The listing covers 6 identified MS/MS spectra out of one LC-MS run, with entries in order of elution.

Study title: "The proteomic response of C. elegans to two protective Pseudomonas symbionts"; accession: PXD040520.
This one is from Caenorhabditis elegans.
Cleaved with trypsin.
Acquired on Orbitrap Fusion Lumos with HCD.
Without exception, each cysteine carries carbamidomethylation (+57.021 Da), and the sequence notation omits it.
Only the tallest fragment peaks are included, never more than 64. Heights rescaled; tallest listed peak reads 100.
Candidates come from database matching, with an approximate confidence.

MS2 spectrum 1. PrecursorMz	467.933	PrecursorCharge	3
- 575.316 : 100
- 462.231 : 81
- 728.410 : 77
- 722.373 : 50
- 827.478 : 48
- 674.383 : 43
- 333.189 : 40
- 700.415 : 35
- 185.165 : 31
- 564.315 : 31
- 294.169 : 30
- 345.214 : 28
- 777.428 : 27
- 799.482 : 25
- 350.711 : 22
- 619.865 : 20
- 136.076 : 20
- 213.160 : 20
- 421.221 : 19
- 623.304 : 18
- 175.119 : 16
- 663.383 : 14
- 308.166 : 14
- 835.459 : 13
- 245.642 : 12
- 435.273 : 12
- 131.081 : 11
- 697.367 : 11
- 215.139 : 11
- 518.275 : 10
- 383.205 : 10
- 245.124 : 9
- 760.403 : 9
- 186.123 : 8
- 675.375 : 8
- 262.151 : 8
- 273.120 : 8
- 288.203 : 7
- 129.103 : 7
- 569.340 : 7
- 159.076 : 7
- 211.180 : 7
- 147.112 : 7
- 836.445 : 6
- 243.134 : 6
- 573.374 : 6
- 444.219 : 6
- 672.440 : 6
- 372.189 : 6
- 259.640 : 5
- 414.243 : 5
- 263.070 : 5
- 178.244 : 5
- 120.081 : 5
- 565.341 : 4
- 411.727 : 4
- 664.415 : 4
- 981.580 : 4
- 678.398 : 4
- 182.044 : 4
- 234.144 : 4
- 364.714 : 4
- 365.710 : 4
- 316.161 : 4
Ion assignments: {"575.32": "y5+", "462.23": "y4+", "728.41": "b6+", "827.48": "b7+", "674.38": "y6+", "333.19": "y3+", "700.42": "a6+", "185.17": "internal-IV-CO", "799.48": "a7+", "619.87": "y11++", "136.08": "Y immonium", "213.16": "internal-IV", "421.22": "b3+", "175.12": "y1+", "308.17": "b5++", "131.08": "internal-AS-CO", "215.14": "internal-LE-CO", "518.28": "b4+", "245.12": "y2-NH3+", "262.15": "y2+", "569.34": "y10++", "159.08": "internal-AS", "243.13": "internal-LE", "444.22": "y4-H2O+", "259.64": "b4++", "414.24": "b7++", "981.58": "y9+", "316.16": "y3-NH3+"}
Candidates: {"YTRPPIVLEASR": "99%"}

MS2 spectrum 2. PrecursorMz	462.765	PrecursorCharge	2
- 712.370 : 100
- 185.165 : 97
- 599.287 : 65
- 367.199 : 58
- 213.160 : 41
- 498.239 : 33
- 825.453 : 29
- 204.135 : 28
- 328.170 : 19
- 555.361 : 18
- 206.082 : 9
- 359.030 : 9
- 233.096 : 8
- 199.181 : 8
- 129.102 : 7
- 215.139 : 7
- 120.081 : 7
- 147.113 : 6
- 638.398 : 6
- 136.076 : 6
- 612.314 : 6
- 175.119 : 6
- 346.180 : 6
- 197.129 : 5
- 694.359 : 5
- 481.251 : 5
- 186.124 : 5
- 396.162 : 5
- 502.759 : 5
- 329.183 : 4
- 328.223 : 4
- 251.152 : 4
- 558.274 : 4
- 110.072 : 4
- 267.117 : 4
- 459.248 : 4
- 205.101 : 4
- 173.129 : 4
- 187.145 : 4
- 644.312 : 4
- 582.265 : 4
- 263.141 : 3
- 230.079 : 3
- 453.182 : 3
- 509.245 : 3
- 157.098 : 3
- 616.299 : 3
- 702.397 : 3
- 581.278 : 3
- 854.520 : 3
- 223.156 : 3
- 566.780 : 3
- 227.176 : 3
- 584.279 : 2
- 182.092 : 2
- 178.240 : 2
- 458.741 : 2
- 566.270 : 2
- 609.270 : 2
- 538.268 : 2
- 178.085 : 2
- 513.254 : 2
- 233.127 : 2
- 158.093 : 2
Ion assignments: {"712.37": "y6+", "185.17": "a2+", "599.29": "y5+", "367.20": "y3+", "213.16": "b2+", "498.24": "y4+", "825.45": "y7+", "204.14": "y2+", "328.17": "internal-ITM-H2O", "233.10": "internal-TM", "199.18": "internal-LI-CO", "129.10": "y1-H2O+", "215.14": "internal-IT", "147.11": "y1+", "136.08": "Y immonium", "346.18": "internal-ITM", "197.13": "internal-IT-H2O", "694.36": "y6-H2O+", "186.12": "y2-H2O+", "396.16": "internal-TMY", "328.22": "internal-LIT", "205.10": "internal-TM-CO", "187.15": "internal-IT-CO", "582.27": "y5-NH3+", "453.18": "internal-TMYG", "509.25": "internal-ITMY", "581.28": "y5-H2O+", "227.18": "internal-LI"}
Candidates: {"VLITMYGK": "99%"}

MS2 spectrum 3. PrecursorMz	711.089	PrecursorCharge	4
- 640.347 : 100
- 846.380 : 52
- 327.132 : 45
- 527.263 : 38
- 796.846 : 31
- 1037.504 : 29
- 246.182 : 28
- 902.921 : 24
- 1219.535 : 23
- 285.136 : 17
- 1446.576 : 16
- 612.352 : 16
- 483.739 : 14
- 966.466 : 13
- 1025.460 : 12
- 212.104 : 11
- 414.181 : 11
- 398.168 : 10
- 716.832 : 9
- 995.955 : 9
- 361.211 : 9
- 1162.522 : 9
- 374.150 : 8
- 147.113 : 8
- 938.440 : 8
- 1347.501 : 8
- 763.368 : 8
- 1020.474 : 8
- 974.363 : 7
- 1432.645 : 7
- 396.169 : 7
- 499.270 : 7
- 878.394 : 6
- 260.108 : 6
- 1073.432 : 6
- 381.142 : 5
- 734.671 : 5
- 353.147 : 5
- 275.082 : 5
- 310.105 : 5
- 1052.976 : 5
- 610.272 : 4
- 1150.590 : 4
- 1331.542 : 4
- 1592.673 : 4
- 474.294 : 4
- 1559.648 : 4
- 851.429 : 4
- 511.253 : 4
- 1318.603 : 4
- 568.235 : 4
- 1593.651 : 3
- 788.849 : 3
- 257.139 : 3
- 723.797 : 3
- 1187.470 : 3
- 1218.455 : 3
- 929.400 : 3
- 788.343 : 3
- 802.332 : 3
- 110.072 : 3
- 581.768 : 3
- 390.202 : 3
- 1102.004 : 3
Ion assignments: {"640.35": "b5+", "846.38": "y14++", "327.13": "internal-PND", "527.26": "b4+", "796.85": "y13++", "1037.50": "b9+", "246.18": "y2+", "902.92": "y15++", "1219.54": "y10+", "285.14": "b2+", "612.35": "a5+", "483.74": "b8++", "966.47": "b8+", "1025.46": "y8+", "212.10": "internal-PN", "414.18": "b3+", "398.17": "internal-PNDA", "716.83": "y12++", "995.96": "y17++", "361.21": "y3+", "1162.52": "y9+", "374.15": "internal-VCN", "147.11": "y1+", "938.44": "y16++", "763.37": "y6+", "1020.47": "b9-NH3+", "1432.65": "y12+", "396.17": "b3-H2O+", "499.27": "a4+", "878.39": "y7+", "260.11": "internal-VC", "734.67": "y19+++", "275.08": "internal-CN", "1052.98": "y18++", "610.27": "y10++", "1150.59": "b10+", "1592.67": "y13+", "474.29": "y4+", "851.43": "b7+", "511.25": "internal-PNDAI", "1318.60": "y11+", "788.85": "y13-NH3++ isotope", "257.14": "a2+", "788.34": "y13-NH3++", "110.07": "H immonium", "581.77": "y9++", "390.20": "internal-FEL"}
Candidates: {"HFELLPNDAIVCNVGHFDCEIDVK": "99%"}

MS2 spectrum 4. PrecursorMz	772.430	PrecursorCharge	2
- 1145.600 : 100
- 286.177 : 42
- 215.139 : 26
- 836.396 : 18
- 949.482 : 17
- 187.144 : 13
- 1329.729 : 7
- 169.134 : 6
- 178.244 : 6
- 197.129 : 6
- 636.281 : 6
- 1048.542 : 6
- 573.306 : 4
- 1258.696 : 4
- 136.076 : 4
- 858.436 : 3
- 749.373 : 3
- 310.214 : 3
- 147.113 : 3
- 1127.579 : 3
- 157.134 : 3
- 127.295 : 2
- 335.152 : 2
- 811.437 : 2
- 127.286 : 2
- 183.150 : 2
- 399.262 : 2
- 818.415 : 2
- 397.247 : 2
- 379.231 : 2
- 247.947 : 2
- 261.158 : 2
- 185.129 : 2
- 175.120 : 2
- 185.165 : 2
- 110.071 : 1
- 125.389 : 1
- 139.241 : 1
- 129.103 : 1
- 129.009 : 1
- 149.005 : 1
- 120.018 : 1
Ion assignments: {"1145.60": "y10+", "286.18": "b3+", "215.14": "b2+", "836.40": "y7+", "949.48": "y8+", "187.14": "a2+", "1329.73": "y12+", "197.13": "b2-H2O+", "636.28": "y5+", "1048.54": "y9+", "573.31": "y10++", "1258.70": "y11+", "749.37": "y6+", "310.21": "internal-LPV", "1127.58": "y10-H2O+", "157.13": "internal-LA-CO", "335.15": "y2+", "399.26": "b4+", "397.25": "internal-PVLS", "185.13": "internal-LA", "175.12": "y1+"}
Candidates: {"TLALPVLSLTAECR": "99%"}

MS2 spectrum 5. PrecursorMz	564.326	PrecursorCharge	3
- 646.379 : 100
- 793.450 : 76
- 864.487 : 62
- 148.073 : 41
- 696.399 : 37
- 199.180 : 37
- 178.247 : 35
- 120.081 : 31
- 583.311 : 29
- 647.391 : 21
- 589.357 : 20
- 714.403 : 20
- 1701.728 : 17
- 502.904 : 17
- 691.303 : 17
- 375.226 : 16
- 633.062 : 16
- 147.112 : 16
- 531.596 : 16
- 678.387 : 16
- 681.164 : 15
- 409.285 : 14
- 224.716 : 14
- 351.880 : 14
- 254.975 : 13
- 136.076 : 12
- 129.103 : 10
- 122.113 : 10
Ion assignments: {"646.38": "y6+", "793.45": "y7+", "864.49": "y8+", "696.40": "b7-H2O+", "199.18": "a2+", "120.08": "F immonium", "589.36": "y5+", "714.40": "b7+", "375.23": "y3+", "147.11": "y1+", "409.29": "b4-H2O+", "129.10": "y1-H2O+"}
Candidates: {"LLTVESAIAFGTLLDK": "90%"}

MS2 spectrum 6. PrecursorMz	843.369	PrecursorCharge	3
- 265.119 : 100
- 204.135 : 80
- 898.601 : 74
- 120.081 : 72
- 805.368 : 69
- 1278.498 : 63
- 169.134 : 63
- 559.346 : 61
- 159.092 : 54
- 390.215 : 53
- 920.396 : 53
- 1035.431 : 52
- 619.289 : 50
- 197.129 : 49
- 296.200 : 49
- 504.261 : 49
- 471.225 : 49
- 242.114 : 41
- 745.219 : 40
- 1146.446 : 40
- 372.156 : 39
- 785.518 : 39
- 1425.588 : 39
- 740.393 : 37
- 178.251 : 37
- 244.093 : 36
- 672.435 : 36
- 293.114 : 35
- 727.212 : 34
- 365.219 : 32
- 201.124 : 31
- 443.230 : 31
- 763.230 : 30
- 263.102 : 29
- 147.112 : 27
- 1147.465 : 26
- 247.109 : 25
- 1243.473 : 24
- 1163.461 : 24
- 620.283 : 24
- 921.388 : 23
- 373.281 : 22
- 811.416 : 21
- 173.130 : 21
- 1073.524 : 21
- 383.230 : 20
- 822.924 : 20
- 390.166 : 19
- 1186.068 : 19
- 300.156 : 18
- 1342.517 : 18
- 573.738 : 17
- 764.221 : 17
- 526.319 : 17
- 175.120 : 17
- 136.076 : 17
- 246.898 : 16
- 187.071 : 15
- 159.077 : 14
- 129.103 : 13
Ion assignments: {"265.12": "a2+", "204.14": "y2+", "120.08": "F immonium", "805.37": "y6+", "1278.50": "y10+", "169.13": "internal-PV-CO", "159.09": "W immonium", "390.22": "y3+", "920.40": "y7+", "1035.43": "y8+", "619.29": "y5+", "197.13": "internal-PV", "296.20": "internal-PVV", "504.26": "y4+", "471.23": "b4-H2O+", "1146.45": "y9-NH3+", "372.16": "b3-H2O+", "1425.59": "y11+", "244.09": "internal-DQ", "293.11": "b2+", "201.12": "internal-SI", "263.10": "internal-FD", "147.11": "y1+", "1163.46": "y9+", "173.13": "internal-SI-CO", "383.23": "internal-PVVS", "390.17": "b3+", "573.74": "y9-NH3++", "136.08": "Y immonium", "187.07": "internal-DA", "159.08": "internal-DA-CO", "129.10": "y1-H2O+"}
Candidates: {"EYPVVSIEDAFDQDDWDNWGK": "99%"}